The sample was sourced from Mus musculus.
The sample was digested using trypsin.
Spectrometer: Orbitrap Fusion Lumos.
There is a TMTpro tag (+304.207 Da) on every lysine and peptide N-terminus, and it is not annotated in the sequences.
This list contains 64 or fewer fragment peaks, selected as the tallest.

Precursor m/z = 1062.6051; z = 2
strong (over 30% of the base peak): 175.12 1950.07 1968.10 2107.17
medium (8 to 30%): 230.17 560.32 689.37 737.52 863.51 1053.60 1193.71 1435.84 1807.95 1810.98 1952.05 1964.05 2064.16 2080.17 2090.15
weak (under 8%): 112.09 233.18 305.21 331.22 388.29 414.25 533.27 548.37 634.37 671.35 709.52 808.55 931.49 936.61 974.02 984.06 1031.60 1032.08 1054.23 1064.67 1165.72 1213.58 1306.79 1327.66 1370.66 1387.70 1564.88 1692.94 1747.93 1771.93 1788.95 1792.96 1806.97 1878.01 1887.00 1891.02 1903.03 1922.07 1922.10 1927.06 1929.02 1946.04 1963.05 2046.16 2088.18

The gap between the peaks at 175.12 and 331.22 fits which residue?
The residue mass of arginine (R) is 156.10, which matches the gap of 156.10.

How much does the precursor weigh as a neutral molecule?
Taking the proton mass 1.00728 off the m/z and then multiplying by 2 gives 2123.196 Da.

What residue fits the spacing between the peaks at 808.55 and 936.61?
The gap comes to 128.06. The residue that fits is glutamine (Q), residue mass 128.06.

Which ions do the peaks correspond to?
y1 +R at 175.12 | y2 +R at 331.22 | y4 +QT at 560.32 | y5 +E at 689.37 | y7 +LE at 931.49 | y11 at 1387.70 | b1 +K at 737.52 | b2 +A at 808.55 | b3 +Q at 936.61 | b4 +Q at 1064.67 | b5 +E at 1193.71 | b6 +L at 1306.79 | b7 +E at 1435.84 | b8 +E at 1564.88 | b9 +Q at 1692.94 | b11 +TR at 1950.07 | y3-H2O at 414.25 | y5-H2O at 671.35 | y11-NH3 at 1370.66 | a1 at 709.52 | a5 at 1165.72 | a11 at 1922.10 | prec-H2O 2+ at 1053.60 | immonium R-NH3 at 112.09 | tag ion at 305.21

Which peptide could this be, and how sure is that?
KAQQELEEQTRR, probability 0.99

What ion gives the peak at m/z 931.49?
The ion y7 accounts for m/z 931.49: the last 7 residues (LEEQTRR), charge 1+.

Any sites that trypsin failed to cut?
Yes, 2; the enzyme did not cut after K1 and R11.

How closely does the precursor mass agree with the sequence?
The error is +0.6 ppm relative to the theoretical m/z of 1062.6045.

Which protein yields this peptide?
Moesin (Msn, P26041), residues 360 to 371.